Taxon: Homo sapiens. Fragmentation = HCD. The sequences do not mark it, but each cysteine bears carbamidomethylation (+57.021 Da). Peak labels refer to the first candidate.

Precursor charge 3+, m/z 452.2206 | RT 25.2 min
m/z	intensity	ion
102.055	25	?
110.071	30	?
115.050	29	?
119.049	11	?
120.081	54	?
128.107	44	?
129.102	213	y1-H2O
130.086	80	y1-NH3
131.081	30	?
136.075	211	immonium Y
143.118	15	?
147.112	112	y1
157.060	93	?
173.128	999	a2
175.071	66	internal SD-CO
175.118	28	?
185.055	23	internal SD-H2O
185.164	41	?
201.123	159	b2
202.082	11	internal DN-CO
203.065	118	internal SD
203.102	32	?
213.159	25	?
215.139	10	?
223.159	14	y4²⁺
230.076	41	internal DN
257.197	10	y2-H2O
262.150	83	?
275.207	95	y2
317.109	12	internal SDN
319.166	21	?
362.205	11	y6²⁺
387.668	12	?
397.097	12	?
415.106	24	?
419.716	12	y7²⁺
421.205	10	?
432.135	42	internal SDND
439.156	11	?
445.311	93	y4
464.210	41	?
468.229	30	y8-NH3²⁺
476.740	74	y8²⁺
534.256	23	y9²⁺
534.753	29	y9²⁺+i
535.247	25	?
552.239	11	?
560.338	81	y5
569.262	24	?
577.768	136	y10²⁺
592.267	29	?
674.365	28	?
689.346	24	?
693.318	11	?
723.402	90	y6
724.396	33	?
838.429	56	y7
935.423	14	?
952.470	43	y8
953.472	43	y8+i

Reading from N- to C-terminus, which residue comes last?
The residue is lysine (K).

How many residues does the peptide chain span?
It contains 12 residues.

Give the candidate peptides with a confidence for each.
SLSDNDYDGIKK
Probability correct: 0.99

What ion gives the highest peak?
m/z 173.128 is identified as a2, representing the first 2 residues (SL), charge 1+, minus CO.

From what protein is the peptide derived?
BRCA2 and CDKN1A-interacting protein (BCCIP, Q9P287), residues 65 to 76.

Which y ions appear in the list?
y1, y2, y4, y5, y6, y7, y8, y9 and y10.

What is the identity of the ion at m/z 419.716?
The signal at m/z 419.716 corresponds to y7²⁺, namely the last 7 residues (DYDGIKK), charge 2+.